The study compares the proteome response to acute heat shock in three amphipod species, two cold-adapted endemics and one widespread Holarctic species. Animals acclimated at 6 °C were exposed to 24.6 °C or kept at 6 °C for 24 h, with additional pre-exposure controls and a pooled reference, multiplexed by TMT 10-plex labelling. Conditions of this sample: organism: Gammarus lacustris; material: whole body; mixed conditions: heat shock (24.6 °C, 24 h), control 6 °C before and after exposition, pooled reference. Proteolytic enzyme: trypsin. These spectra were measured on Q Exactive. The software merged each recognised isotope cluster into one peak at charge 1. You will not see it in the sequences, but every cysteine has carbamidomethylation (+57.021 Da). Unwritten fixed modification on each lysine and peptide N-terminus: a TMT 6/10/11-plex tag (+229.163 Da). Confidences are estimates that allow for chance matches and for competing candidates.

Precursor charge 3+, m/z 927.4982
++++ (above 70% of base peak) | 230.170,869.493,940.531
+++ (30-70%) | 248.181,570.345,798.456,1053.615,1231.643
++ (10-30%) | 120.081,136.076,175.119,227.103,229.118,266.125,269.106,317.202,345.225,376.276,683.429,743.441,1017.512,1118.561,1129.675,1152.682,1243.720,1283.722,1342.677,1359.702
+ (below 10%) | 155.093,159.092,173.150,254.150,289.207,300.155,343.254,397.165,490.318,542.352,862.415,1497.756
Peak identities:
mz,ion
175.119,y1 +R
345.225,y3 +GI
743.441,y7
1017.512,y9 +CN
1118.561,y10 +T
1231.643,y11 +L
1359.702,y12 +Q
570.345,b4
683.429,b5 +I
798.456,b6 +D
869.493,b7 +A
940.531,b8 +A
1053.615,b9 +L
1152.682,b10 +V
1283.722,b11 +M
1342.677,y12-NH3
542.352,a4
229.118,internal ID
266.125,internal HQ
269.106,internal MH
300.155,internal IDA
397.165,internal MHQ
230.170,whole tag
Best match: AP(+15.99)GVIDAALVMHQLTCNGVLEGIR with an M+1 precursor
Confidence: probable
Could also be: none
Monoisotopic mass: 2778.4723 Da; Share of listed intensity explained: 74%; Precursor neutral mass: 2779.473 Da (M+1 peak); Stretches of unproven order: A1-V4, C16-N17, G18-E21, G22-I23